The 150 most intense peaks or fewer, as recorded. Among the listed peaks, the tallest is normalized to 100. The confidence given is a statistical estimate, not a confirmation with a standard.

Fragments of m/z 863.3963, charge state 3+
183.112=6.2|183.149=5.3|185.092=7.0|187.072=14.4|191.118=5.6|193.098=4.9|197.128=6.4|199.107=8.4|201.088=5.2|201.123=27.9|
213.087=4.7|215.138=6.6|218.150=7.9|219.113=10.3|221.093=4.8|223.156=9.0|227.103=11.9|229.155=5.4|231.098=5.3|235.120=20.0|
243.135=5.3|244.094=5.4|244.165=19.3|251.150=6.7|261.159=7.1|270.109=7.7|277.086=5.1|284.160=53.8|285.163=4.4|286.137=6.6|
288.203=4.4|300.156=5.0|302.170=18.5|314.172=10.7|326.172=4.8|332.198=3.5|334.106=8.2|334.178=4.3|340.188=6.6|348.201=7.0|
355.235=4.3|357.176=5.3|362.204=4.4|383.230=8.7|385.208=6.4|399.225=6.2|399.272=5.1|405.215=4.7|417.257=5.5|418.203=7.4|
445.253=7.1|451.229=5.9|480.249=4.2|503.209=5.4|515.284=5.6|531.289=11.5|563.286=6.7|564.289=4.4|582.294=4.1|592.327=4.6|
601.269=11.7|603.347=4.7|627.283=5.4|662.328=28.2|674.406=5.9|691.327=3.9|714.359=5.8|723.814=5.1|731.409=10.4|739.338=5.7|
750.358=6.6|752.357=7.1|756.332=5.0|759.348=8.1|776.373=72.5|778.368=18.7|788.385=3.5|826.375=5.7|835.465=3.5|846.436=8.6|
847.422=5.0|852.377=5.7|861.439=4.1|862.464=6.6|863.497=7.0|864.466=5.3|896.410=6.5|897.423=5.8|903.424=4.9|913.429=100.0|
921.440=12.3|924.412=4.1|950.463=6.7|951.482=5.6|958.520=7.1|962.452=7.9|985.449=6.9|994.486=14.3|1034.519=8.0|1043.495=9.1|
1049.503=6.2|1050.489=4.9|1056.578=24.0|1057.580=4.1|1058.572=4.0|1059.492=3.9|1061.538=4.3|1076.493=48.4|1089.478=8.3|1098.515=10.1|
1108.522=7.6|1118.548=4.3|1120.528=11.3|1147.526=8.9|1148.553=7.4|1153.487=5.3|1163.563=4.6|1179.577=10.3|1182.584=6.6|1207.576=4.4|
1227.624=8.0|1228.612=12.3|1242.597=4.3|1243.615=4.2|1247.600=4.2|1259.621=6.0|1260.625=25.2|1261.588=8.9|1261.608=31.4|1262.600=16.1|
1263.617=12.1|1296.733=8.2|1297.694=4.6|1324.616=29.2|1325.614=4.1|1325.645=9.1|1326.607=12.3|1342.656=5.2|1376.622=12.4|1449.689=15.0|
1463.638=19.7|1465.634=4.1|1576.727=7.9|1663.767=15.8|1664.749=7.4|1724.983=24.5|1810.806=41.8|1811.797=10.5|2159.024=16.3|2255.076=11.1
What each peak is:
b2+ 187.072
b3-CH4SO+ 270.109
b3+ 334.106
int PHI 348.201
int LQD 357.176
y3+ 418.203
int PPHI 445.253
y4+ 531.289
int PPHIF 592.327
b6-CH4SO+ 601.269
y5+ 662.328
b7-CH4SO+ 714.359
y12-NH3++ 723.814
a7+ 750.358
y19+++ 752.357
y6-NH3+ 759.348
y6+ 776.373
b7+ 778.368
y7-NH3+ 896.410
y7+ 913.429
y16++ 962.452
b10-CH4SO+ 1061.538
y8+ 1076.493
y9+ 1147.526
y10+ 1261.588
y11+ 1376.622
y12+ 1463.638
y13+ 1576.727
y14+ 1663.767
y15+ 1810.806
y15+ 13C 1811.797
y19+ 2255.076
Proposed peptides:
1. GEM(+15.99)PPHIFSISDNAYHNMLQDR | secure
Formula: C111H166N32O36S2; Explained intensity: 35%; Bond coverage: 16 of 21; Neutral mass: 2587.167 Da

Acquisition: Biological source: Schistosoma mansoni. Recorded for this sample: material: male head; time: adult, 45 days after mouse infection; sex: male. Digestion of the proteins employed trypsin.